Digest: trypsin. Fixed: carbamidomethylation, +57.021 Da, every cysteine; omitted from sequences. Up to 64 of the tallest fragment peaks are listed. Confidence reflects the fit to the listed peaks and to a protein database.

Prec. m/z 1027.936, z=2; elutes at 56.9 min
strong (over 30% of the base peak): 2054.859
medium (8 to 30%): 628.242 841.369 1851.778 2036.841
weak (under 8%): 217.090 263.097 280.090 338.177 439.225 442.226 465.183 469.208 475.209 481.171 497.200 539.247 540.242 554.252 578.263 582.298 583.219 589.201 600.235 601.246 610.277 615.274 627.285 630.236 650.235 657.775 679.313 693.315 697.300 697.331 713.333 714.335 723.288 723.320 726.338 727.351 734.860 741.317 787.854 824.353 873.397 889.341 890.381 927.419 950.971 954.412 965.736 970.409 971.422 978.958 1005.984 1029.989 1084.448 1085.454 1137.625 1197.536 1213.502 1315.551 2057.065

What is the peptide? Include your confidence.
MAYDFLTENEDTADTYR
Match confidence: confident, 99%
Other possibilities: none found

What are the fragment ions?
m/z 338.18: y2
m/z 439.23: y3
m/z 554.25: y4
m/z 726.34: y6
m/z 841.37: y7
m/z 970.41: y8
m/z 1084.45: y9
m/z 1213.50: y10
m/z 657.78: y11^2
m/z 787.85: y13^2
m/z 481.17: b4
m/z 628.24: b5
m/z 741.32: b6
m/z 971.42: b8
m/z 1085.45: b9
m/z 723.32: b6-H2O
m/z 824.35: b7-H2O
m/z 713.33: a6
m/z 2054.86: p
m/z 497.20: int AYDF
m/z 539.25: int YDFL

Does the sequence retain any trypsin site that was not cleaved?
It has none.